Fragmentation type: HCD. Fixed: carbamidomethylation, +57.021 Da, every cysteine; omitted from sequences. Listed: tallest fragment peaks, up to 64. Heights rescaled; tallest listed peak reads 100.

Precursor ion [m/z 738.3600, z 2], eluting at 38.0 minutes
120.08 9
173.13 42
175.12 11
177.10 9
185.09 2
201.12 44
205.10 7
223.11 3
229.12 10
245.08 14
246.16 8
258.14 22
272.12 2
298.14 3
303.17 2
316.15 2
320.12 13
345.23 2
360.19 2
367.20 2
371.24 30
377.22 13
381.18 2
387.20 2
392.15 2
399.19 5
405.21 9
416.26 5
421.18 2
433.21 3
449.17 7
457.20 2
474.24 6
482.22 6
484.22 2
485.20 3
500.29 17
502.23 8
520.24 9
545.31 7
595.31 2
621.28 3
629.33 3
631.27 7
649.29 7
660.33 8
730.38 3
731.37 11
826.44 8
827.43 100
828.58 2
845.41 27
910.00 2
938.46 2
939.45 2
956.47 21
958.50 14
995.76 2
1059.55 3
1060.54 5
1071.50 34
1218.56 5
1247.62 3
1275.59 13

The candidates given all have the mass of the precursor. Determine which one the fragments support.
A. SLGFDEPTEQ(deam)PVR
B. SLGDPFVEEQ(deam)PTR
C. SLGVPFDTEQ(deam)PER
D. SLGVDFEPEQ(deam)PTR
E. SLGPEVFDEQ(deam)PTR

A, peptide SLGFDEPTEQ(deam)PVR.

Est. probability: 90%
Labelled peaks:
120.08 → F immonium
173.13 → a2+
175.12 → y1+
177.10 → int. GF-CO
201.12 → b2+
205.10 → int. GF
245.08 → int. DE
258.14 → b3+
320.12 → int. GFD
371.24 → y3+
377.22 → a4+
387.20 → b4-H2O+
405.21 → b4+
433.21 → int. LGFD
449.17 → int. GFDE
500.29 → y4+
502.23 → b5-H2O+
520.24 → b5+
629.33 → y5+
631.27 → b6-H2O+
649.29 → b6+
730.38 → y6+
827.43 → y7+
938.46 → y8-H2O+
939.45 → y8-NH3+
956.47 → y8+
1071.50 → y9+
1218.56 → y10+
1275.59 → y11+